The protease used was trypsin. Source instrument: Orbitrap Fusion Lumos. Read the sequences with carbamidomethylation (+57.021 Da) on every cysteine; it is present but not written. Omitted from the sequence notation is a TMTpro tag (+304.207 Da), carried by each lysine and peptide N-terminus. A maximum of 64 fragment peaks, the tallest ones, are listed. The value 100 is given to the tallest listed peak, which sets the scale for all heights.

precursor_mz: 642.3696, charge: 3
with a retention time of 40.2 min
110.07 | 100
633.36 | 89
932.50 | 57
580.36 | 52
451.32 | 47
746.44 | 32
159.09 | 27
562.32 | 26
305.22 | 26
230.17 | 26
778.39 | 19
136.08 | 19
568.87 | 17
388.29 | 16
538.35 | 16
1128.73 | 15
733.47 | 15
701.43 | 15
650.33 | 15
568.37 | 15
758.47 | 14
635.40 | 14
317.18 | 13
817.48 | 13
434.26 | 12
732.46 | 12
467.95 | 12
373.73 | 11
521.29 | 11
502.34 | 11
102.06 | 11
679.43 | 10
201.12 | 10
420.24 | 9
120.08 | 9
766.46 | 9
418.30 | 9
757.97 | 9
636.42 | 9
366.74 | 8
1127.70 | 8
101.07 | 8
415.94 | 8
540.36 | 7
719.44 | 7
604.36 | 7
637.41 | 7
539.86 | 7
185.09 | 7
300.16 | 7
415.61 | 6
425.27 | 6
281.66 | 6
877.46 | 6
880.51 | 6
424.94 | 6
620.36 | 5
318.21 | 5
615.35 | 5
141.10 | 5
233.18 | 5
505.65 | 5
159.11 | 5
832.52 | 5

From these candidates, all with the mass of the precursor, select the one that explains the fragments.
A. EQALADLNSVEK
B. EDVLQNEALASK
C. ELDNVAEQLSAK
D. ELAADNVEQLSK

The answer is A. Matched fragment ions of the b and y series: 11 for A, 3 for B, 2 for C and 3 for D.

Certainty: almost certain
Ions assigned:
| m/z | ion |
|---|---|
| 633.36 | b3+ |
| 932.50 | b6+ |
| 580.36 | y2+ |
| 451.32 | y1+ |
| 746.44 | b4+ |
| 562.32 | b2+ |
| 305.22 | intact tag |
| 817.48 | b5+ |
| 434.26 | b1+ |
| 102.06 | imm. E |
| 679.43 | y3+ |
| 766.46 | y4+ |
| 101.07 | imm. Q |
| 300.16 | int. LAD |
| 880.51 | y5+ |
| 615.35 | b3-H2O+ |